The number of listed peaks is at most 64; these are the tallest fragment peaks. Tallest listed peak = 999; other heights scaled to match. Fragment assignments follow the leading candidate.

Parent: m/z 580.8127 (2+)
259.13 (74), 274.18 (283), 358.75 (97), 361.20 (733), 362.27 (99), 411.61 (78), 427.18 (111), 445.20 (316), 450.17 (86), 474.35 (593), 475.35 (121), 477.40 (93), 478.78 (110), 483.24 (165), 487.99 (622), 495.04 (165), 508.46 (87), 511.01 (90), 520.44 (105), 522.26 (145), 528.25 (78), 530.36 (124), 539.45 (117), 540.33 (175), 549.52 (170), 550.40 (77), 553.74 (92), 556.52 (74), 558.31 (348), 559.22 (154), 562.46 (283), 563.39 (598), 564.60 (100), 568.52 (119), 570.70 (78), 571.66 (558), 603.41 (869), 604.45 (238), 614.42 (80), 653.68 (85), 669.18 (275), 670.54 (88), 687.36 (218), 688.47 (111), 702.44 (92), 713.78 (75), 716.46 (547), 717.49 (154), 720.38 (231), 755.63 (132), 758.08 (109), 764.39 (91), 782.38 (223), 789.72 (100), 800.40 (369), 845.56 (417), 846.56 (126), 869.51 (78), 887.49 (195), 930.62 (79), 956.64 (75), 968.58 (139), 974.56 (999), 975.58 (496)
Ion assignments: 274.18 [y_2] | 361.20 [y_3] | 474.35 [y_4] | 603.41 [y_5] | 716.46 [y_6] | 358.75 [y_6²⁺] | 845.56 [y_7] | 974.56 [y_8] | 487.99 [y_8²⁺] | 445.20 [b_4] | 558.31 [b_5] | 687.36 [b_6] | 800.40 [b_7] | 887.49 [b_8] | 956.64 [y_8-H2O] | 528.25 [y_9-H2O²⁺] | 427.18 [b_4-H2O] | 540.33 [b_5-H2O] | 782.38 [b_7-H2O] | 869.51 [b_8-H2O] | 968.58 [b_9-H2O] | 530.36 [a_5] | 571.66 [precursor-H2O²⁺] | 362.27 [y_3 iso1] | 475.35 [y_4 iso1] | 559.22 [b_5 iso1] | 604.45 [y_5 iso1] | 688.47 [b_6 iso1] | 717.49 [y_6 iso1] | 846.56 [y_7 iso1] | 975.58 [y_8 iso1]
Plausible peptides:
#1 SVEELELSVR (high, 99%)
Mods: none; Calculated mass: 1159.6085 Da; Mass error: +2.0 ppm; Bond coverage: 7 of 9; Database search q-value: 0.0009; Neutral mass: 1159.611 Da

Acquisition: This sample is of Granulicella sp. origin. Recorded for this sample: strain: WH15; genome: CP042596; material: cells (cytosolic protein extract); time: day 4 of growth; medium: PSYL5 medium. enzyme=trypsin. Mass spectrometer LTQ Orbitrap Velos, fragmentation CID. Low-resolution MS/MS; allow 0.5 m/z on fragment masses.